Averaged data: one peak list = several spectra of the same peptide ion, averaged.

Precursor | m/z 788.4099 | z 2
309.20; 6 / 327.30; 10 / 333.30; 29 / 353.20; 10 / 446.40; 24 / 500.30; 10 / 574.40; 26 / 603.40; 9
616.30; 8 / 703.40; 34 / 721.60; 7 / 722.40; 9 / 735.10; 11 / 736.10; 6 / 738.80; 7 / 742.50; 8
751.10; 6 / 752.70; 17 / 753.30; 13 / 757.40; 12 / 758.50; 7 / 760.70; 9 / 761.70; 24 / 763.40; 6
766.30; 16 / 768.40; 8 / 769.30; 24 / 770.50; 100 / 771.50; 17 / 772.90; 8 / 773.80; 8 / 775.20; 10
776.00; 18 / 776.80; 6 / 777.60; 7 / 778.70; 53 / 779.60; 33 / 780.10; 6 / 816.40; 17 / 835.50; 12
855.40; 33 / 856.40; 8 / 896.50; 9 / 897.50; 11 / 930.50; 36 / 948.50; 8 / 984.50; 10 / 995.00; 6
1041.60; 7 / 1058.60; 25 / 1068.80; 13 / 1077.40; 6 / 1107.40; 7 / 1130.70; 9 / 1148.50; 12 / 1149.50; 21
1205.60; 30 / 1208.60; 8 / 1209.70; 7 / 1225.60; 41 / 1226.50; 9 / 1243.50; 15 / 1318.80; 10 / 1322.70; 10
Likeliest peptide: EQIFQNLEQLGTR
Reliability: 99%
PTMs: none
Theoretical neutral mass: 1574.8053 Da
Share of listed intensity explained: 39%
From protein: Protein transport protein sec1 (sec1, O94590)
Fragment annotation: y3 at 333.30, b3-H2O at 353.20, y4 at 446.40, b4-H2O at 500.30, y5 at 574.40, y10^2+ at 603.40, y6 at 703.40, b6-H2O at 742.50, y7 at 816.40, b7-H2O at 855.40, y8 at 930.50, b8-H2O at 984.50, y9-NH3 at 1041.60, y9 at 1058.60, b9 at 1130.70, y10 at 1205.60, b10-H2O at 1225.60, b10-H2O iso1 at 1226.50, b10 at 1243.50, y11 at 1318.80

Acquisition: organism=Schizosaccharomyces pombe. MS2 fragmentation method: CID. Low-resolution MS/MS; allow 0.5 m/z on fragment masses.